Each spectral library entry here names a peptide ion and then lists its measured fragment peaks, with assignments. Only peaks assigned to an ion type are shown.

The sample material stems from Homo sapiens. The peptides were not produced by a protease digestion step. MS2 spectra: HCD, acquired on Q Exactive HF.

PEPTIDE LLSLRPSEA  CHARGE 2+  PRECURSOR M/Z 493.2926
70.066;167 (immonium P)
84.046;43 (immonium E-H2O)
86.098;999 (immonium L/I)
90.056;36 (y1)
102.056;66 (immonium E)
173.130;36 (internal-LS-CO)
199.182;586 (a2)
201.089;71 (y2-H2O)
201.125;25 (internal-LS)
227.177;139 (b2)
357.228;41 (internal-SLR)
403.185;45 (y4)
559.288;30 (y5)
583.400;25 (b5)
672.372;45 (y6)
759.405;589 (y7)
872.490;78 (y8)
Certainty: very high

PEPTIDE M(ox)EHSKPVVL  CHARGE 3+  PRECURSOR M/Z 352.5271
84.082;121 (immonium K-NH3)
86.098;999 (immonium L/I)
110.073;56 (immonium H)
132.103;637 (y1)
259.067;199 (b2-H2O)
277.078;120 (b2)
413.204;74 (b7++)
454.206;43 (b8-NH3++)
629.273;42 (b5)
Certainty: very high

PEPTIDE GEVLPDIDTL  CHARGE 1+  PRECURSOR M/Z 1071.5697
84.046;54 (immonium E-H2O)
86.098;285 (immonium L/I)
185.094;52 (internal-PD-CO)
187.073;268 (b2)
213.089;615 (internal-PD)
217.083;46 (internal-DT)
229.120;62 (internal-EV)
233.151;79 (y2)
258.147;114 (a3)
286.142;999 (b3)
326.174;525 (internal-LPD)
330.169;116 (y3-H2O)
371.232;91 (a4)
399.227;165 (b4)
441.202;916 (internal-PDID)
443.253;62 (y4-H2O)
542.250;260 (internal-PDIDT)
611.309;114 (b6)
655.335;244 (y6-H2O)
673.346;865 (y6)
696.396;67 (a7)
724.392;60 (b7)
786.432;112 (y7)
Certainty: very high

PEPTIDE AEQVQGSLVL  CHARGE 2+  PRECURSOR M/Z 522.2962
84.046;60 (immonium E-H2O)
86.098;999 (immonium L/I)
101.072;120 (immonium Q)
102.056;58 (immonium E)
132.103;595 (y1)
173.094;91 (a2)
201.089;110 (b2)
231.172;112 (y2)
240.136;60 (internal-GSL-H2O)
258.147;58 (internal-GSL)
329.149;125 (b3)
428.218;52 (b4)
682.320;45 (b7-H2O)
795.402;44 (b8-H2O)
Certainty: very high